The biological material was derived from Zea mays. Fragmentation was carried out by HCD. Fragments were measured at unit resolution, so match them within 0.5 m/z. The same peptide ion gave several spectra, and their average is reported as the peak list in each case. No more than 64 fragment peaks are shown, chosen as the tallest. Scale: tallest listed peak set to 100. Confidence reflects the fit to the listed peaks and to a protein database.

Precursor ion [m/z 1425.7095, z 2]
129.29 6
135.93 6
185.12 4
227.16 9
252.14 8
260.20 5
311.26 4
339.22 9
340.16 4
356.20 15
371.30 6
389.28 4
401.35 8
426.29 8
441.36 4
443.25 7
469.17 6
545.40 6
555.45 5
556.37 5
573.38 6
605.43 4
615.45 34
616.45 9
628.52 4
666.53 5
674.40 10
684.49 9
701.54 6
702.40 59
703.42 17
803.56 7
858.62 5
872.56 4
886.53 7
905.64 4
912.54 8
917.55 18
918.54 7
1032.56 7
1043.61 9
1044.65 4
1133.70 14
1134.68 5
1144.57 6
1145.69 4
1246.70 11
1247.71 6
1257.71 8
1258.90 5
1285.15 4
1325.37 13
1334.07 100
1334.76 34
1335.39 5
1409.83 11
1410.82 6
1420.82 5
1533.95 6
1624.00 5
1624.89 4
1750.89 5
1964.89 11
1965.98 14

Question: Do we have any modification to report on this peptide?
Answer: No.

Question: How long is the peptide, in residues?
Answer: Residues: 26.

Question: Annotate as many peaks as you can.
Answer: y2 +IK = 260.20; y3 +E = 389.28; y5 +PE = 615.45; y6 +S = 702.40; y7 +T = 803.56; y8 +N = 917.55; y9 +D = 1032.56; y10 +T = 1133.70; y11 +L = 1246.70; y12 +Y = 1409.83; y14 +TL = 1624.00; y17 +PLM = 1964.89; y23^2 = 1285.15; y24^2 +P = 1334.07; b2 +AL = 185.12; b9 = 886.53; y1-H2O = 129.29; y3-H2O = 371.30; y6-H2O = 684.49; a9 = 858.62; y5 13C = 616.45; y6 13C = 703.42; y8 13C = 918.54; y10 13C = 1134.68; y11 13C = 1247.71; y12 13C = 1410.82; y14 13C = 1624.89; y17 13C = 1965.98

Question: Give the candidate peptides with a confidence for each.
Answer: ALPPGSSFEPLMTLYLTDNTSPEEIK
ID confidence: high
Competing matches: nothing close